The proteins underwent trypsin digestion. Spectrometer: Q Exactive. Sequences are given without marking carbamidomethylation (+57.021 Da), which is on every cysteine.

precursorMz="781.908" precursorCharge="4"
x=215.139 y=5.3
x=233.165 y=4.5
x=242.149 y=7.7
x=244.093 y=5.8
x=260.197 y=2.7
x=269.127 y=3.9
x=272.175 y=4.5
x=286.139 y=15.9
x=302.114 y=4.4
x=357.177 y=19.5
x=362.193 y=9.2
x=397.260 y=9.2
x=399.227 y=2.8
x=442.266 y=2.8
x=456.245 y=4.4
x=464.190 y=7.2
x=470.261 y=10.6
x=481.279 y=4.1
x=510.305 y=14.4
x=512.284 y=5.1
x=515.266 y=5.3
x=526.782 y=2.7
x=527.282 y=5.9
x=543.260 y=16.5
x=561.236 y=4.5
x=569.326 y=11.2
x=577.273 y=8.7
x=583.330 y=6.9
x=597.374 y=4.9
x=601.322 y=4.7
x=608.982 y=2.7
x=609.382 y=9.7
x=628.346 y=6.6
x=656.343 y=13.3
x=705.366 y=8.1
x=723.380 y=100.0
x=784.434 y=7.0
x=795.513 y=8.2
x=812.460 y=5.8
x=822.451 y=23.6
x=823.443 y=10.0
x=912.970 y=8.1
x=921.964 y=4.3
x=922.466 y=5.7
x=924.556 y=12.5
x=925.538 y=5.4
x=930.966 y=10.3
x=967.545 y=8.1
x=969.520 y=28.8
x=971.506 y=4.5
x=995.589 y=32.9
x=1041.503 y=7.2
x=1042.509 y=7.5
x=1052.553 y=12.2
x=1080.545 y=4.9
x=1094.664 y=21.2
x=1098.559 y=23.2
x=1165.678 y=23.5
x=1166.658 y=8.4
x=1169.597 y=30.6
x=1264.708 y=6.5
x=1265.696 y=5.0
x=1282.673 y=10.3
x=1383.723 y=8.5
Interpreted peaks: y(2) (260.197), y(3) (397.260), y(4) (512.284), y(6) (723.380), y(6)^2+ (362.193), y(7) (822.451), y(8) (969.520), y(9) (1098.559), y(10) (1169.597), y(11) (1282.673), y(12) (1383.723), y(17)^2+ (930.966), b(3) (242.149), b(4) (357.177), b(5) (543.260), b(6) (656.343), b(7) (784.434), b(10) (1052.553), b(10)^2+ (526.782), b(11)^2+ (583.330), b(12) (1264.708), b(18)^2+ (921.964), y(6)-H2O (705.366), y(9)-H2O (1080.545), y(18)-H2O^2+ (971.506), b(18)-H2O^2+ (912.970), a(5) (515.266), a(6) (628.346), internal TL (215.139), internal GAD (244.093), internal PGN (269.127), internal DW (302.114), internal PNDH (464.190), internal PGNLV (481.279), internal PNDHI (577.273), b(18)^2+ 13C (922.466)
Putative IDs:
1) LGADWIKPGNLVSN[Deamidated]GAFTLAEFVPNDHIK	90%
Elemental formula: C144H218N36O42; Matched intensity: 63%; Precursor neutral mass: 3123.603 Da